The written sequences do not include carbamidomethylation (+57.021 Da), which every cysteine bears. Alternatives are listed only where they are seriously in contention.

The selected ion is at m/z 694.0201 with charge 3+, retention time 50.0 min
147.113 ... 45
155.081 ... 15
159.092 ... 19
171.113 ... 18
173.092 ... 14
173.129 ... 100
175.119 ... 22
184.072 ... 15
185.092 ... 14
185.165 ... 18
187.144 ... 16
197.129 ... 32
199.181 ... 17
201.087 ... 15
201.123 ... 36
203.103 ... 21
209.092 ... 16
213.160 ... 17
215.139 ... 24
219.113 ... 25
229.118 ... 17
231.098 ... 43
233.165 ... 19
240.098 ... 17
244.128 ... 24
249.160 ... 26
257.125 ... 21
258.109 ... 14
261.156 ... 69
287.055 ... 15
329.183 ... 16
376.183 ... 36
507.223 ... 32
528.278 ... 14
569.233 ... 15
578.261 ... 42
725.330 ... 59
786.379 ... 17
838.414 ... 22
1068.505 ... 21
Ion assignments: 147.11 = y1 +K; 261.16 = y2 +N; 376.18 = y3 +D; 507.22 = y4 +M; 578.26 = y5 +A; 725.33 = y6 +F; 838.41 = y7 +I; 1068.51 = y9 +TE; 201.12 = b2 +SI; 329.18 = b3 +Q; 528.28 = b5 +QA; 786.38 = b8 +SNG; 244.13 = y2-NH3; 173.13 = a2; 171.11 = int(GL); 187.14 = int(IT-CO); 197.13 = int(IT-H2O); 203.10 = int(TE-CO); 215.14 = int(IT); 219.11 = int(FA); 231.10 = int(TE); 257.13 = int(QQ)
Match: SIQQASNGLITEIFAMDNK (99%)
PTMs: none; Cleavages seen: 12 of 18; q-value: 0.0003; Neutral mass: 2079.038 Da; Order not fixed by the main ion series: S1-I2, Q4-A5, S6-G8, T11-E12

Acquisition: Species sampled: Vibrio anguillarum. The study examines how the fish pathogen Vibrio anguillarum adapts its proteome to conditions mimicking vibriosis: growth phase, oxidative stress, iron limitation and exposure to salmon serum (complement). Cell pellets and secretomes were profiled by label-free proteomics. Peptides were produced with trypsin as the protease. Instrument and fragmentation method: Q Exactive, HCD.